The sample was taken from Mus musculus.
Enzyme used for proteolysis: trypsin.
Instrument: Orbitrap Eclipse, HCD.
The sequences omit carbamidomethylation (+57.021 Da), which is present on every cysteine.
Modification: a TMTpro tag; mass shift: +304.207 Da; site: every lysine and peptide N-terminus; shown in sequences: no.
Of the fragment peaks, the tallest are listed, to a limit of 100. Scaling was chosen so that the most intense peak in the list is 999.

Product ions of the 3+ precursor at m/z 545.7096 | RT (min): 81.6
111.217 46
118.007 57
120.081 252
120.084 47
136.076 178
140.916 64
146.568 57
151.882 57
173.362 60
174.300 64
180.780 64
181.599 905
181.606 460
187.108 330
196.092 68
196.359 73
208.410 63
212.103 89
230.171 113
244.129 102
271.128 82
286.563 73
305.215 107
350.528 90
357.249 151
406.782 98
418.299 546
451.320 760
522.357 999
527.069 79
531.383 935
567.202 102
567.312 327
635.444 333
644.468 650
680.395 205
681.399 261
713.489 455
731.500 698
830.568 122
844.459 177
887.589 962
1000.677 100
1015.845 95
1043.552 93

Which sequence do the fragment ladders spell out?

Precursor at m/z 545.7096 and 3+, hence neutral mass 1634.107 Da.

y series, C-terminal end first, starting from the mass of water plus a proton (19.018):
y1 451.320: +432.302 = K(+304.21)
y2 522.357: +71.037 = A
y3 635.444: +113.087 = L/I
Going from the last y ion to the whole peptide (MH+): 999.67 = residues left unassigned

b series | from N-terminus | start H+ (1.007):
b1 418.299: +417.292 = L/I with the terminal +304.21
b2 531.383: +113.084 = L/I
b3 644.468: +113.085 = L/I
b4 731.500: +87.032 = S
b5 830.568: +99.068 = V
b6 887.589: +57.021 = G
b7 1000.677: +113.088 = L/I
Spacing between the final b ion and MH+ minus water: 616.43 = residues left unassigned

The peptide assignment is LLISVGLLAK, for which the calculated mass is 1634.099 Da. Note that the steps do not separate L from I.

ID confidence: 99%
Peak annotations: {"internal SV": 187.108, "internal SVG": 244.129, "whole tag": 305.215, "b1": 418.299, "y1": 451.320, "y2": 522.357, "b2": 531.383, "y3": 635.444, "b3": 644.468, "b4-H2O": 713.489, "b4": 731.500, "b5": 830.568, "b6": 887.589, "b7": 1000.677}